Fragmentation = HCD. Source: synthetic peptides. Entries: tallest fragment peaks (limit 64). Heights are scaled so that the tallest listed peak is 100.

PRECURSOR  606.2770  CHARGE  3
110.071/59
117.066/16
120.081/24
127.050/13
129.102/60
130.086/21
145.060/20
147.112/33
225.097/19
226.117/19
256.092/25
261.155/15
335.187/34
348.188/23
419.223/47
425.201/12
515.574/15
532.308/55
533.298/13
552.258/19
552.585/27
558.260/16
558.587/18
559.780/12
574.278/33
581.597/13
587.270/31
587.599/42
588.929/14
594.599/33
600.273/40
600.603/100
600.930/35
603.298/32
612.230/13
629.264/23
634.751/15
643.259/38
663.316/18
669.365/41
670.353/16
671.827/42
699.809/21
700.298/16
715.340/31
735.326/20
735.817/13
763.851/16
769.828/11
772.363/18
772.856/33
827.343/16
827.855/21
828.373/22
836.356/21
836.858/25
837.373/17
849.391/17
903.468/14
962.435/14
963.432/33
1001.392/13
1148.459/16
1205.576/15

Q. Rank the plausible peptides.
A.
  GSENSHSSQSFHLASNK	99%

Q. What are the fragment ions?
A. 110.071: immonium H, 117.066: a2+, 120.081: immonium F, 127.050: b2-H2O+, 129.102: y1-H2O+, 130.086: y1-NH3+, 145.060: b2+, 147.112: y1+, 225.097: int SH, 256.092: b3-H2O+, 261.155: y2+, 335.187: y6++, 348.188: y3+, 419.223: y4+, 532.308: y5+, 558.260: y15+++, 559.780: y10++, 587.270: y16+++, 587.599: y16+++ 13C, 600.273: precursor-H2O+++, 600.603: precursor-NH3+++, 603.298: y11++, 612.230: b6+, 634.751: b12-NH3++, 643.259: b12++, 663.316: y12-NH3++, 669.365: y6+, 671.827: y12++, 699.809: b13++, 715.340: y13++, 735.326: b14++, 763.851: y14-NH3++, 769.828: b15-H2O++, 772.363: y14++, 827.343: b16-NH3++, 828.373: y15-NH3++, 903.468: y8+, 1001.392: b10+, 1148.459: b11+, 1205.576: y11+